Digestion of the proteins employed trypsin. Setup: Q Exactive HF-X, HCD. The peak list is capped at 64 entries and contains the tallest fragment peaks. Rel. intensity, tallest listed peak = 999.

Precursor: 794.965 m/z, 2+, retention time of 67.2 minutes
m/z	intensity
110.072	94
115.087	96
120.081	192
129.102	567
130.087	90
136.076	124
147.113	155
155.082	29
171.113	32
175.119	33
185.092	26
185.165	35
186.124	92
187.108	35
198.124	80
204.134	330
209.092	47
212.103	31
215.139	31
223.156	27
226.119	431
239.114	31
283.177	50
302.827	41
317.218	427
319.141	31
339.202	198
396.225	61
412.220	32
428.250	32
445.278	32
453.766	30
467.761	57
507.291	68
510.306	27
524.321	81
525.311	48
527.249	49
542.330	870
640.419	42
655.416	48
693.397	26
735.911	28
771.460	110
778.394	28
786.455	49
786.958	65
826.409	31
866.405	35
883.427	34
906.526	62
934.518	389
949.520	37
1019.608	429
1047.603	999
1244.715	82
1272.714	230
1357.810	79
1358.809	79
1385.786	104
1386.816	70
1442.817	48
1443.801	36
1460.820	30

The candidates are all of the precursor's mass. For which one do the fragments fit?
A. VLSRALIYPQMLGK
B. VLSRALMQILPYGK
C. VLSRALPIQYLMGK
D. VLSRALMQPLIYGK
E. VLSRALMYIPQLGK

E

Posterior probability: 0.99
Peaks accounted for: 129.10 is y_1-18, 130.09 is y_1-17, 136.08 is imm. Y, 147.11 is y_1, 171.11 is internal-LG, 185.17 is a_2, 186.12 is y_2-18, 187.11 is y_2-17, 198.12 is internal-PQ-28, 204.13 is y_2, 226.12 is internal-PQ, 317.22 is y_3, 339.20 is internal-IPQ, 396.23 is internal-PQLG, 428.25 is y_4-17, 445.28 is y_4, 467.76 is b_8^2+, 510.31 is b_5-17, 525.31 is y_5-17, 542.33 is y_5, 640.42 is b_6, 655.42 is y_6, 693.40 is b_12^2+, 771.46 is b_7, 786.46 is parent-17^2+, 786.96 is parent-17^2+ M+1, 906.53 is a_8, 934.52 is b_8, 949.52 is y_8, 1019.61 is a_9, 1047.60 is b_9, 1244.72 is a_11, 1272.71 is b_11, 1357.81 is a_12, 1358.81 is a_12 M+1, 1385.79 is b_12, 1442.82 is b_13